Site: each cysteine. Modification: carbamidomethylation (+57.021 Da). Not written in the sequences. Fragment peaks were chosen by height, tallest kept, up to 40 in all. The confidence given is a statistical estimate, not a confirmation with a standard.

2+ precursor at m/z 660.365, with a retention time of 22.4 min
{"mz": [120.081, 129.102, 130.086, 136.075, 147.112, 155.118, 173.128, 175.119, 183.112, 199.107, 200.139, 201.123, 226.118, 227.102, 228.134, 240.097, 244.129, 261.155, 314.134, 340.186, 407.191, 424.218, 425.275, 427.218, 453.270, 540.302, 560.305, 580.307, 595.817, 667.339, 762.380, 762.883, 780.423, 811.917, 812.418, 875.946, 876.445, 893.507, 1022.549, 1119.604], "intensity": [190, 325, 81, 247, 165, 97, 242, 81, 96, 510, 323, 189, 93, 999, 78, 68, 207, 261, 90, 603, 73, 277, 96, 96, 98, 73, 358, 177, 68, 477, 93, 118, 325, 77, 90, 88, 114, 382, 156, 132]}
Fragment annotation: [(227.10, "int PE"), (340.19, "int PEL"), (199.11, "int PE-28"), (667.34, "y6"), (893.51, "y8"), (560.31, "y10^2"), (129.10, "y1-18"), (780.42, "y7"), (424.22, "y3"), (261.16, "y2"), (136.08, "Y immonium"), (173.13, "a2"), (244.13, "y2-17"), (201.12, "b2"), (580.31, "y5"), (147.11, "y1"), (1022.55, "y9"), (1119.60, "y10"), (453.27, "int PELI"), (183.11, "b2-18"), (427.22, "b4"), (314.13, "int SPE"), (130.09, "y1-17"), (407.19, "y3-17"), (540.30, "b5")]
Sequence: LSPELISGVYNK
Probability correct: 99%
PTMs: none
Theoretical neutral mass: 1318.7133 Da
Explained intensity: 80%
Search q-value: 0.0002
Precursor neutral mass: 1318.715 Da
Order not fixed by the main ion series: L1-S2, G8-V9

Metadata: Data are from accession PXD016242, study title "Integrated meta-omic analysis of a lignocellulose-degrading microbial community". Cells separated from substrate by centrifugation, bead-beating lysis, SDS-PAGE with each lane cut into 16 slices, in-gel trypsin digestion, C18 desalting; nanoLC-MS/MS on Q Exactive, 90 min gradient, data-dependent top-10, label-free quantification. Enzyme used for proteolysis: trypsin. Measured on Q Exactive (HCD).